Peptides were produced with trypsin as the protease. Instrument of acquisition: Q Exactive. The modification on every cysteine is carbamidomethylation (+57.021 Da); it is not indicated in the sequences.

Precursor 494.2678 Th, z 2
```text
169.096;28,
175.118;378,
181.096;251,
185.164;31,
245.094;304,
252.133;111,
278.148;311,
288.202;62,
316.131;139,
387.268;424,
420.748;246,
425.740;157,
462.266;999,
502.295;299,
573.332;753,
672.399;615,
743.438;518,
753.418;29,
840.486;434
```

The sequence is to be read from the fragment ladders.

Neutral precursor mass: 986.521 Da, from m/z 494.2678 at charge 2+.

y ladder from the C-terminus, baseline water + proton = 19.018:
y1 175.118: +156.100 = R
y(n) 502.295: +327.177 = a stretch that the mass alone does not identify
y(n) 573.332: +71.037 = A
y(n) 672.399: +99.067 = V
y(n) 743.438: +71.039 = A
y(n) 840.486: +97.048 = P
Gap from the last y ion to MH+: 147.04 = M(+15.99)

For the b series, read from the N-terminus and start from a proton (1.007):
b2 245.094: +244.087 = a gap (could be D + E, or M(+15.99) + P, in either order)
b3 316.131: +71.037 = A

The steps fix M[Oxidation]PAVA(327.177 Da)R, where a mass stands for residues that they leave open.

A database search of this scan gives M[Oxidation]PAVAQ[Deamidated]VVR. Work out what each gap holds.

The gap of 327.177 is Q[Deamidated]VV, calculated 327.179.
Peptide mass: 986.522 Da (calculated).

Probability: 0.95
Explained peaks: 462.266 is p-CH4SO++; 573.332 is y5; 672.399 is y6; 743.438 is y7; 840.486 is y8; 175.118 is y1; 245.094 is b2; 502.295 is y4; 181.096 is b2-CH4SO; 420.748 is y8++; 316.131 is b3; 252.133 is b3-CH4SO; 169.096 is PA internal